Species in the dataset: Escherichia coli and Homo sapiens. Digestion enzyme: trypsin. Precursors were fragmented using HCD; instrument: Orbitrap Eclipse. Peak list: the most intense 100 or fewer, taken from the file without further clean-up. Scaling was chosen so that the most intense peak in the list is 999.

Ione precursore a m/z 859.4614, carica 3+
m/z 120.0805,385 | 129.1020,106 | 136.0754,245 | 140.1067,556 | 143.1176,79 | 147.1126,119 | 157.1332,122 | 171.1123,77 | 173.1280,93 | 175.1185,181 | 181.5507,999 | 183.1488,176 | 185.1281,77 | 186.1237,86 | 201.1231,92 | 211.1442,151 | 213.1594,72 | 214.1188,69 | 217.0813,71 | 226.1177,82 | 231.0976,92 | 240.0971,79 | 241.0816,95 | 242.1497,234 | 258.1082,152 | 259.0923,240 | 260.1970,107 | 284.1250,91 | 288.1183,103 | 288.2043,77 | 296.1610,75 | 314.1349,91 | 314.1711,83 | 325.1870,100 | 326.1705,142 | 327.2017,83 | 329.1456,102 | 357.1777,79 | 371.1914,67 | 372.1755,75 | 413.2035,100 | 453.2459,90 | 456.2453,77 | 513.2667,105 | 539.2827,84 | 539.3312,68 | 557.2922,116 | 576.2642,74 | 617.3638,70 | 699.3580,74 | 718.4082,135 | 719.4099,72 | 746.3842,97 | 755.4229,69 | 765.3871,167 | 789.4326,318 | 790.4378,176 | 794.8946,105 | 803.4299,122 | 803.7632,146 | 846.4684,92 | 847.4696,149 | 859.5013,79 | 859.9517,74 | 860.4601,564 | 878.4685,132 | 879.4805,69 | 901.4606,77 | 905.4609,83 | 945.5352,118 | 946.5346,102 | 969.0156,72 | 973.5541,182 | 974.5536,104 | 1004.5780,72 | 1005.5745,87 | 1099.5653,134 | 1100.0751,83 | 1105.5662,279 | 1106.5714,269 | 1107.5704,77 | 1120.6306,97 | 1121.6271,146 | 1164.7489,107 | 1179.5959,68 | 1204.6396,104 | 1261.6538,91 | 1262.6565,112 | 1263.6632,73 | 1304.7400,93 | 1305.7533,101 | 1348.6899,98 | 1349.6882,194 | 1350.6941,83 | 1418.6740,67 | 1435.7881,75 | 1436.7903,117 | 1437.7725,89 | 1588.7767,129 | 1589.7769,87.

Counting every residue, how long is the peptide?
Length: 21 residues.

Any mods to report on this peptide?
Yes, propionylation on K12 and propionylation on K14.

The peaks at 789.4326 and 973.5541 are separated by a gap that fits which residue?
That is a gap of 184.1215, so it matches lysine (K) with propionylation (residue mass 184.1212).

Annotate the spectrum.
- y1, 147.1126
- y2, 260.1970
- y7, 789.4326
- y8, 973.5541
- y9, 1120.6306
- y10, 1304.7400
- y11, 1435.7881
- b2, 259.0923
- b3, 372.1755
- b5, 576.2642
- y1-18, 129.1020
- b2-18, 241.0816
- a2, 231.0976
- imm F, 120.0805
- y7 13C, 790.4378
- y8 13C, 974.5536
- y10 13C, 1305.7533
- y11 13C, 1436.7903

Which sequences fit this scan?
  EEIFGPVQQIMK(prop)FK(prop)SLDDVIK, 0.85

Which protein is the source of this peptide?
Aldehyde dehydrogenase 1A1 (ALDH1A1, P00352, Homo sapiens), residues 399 to 419.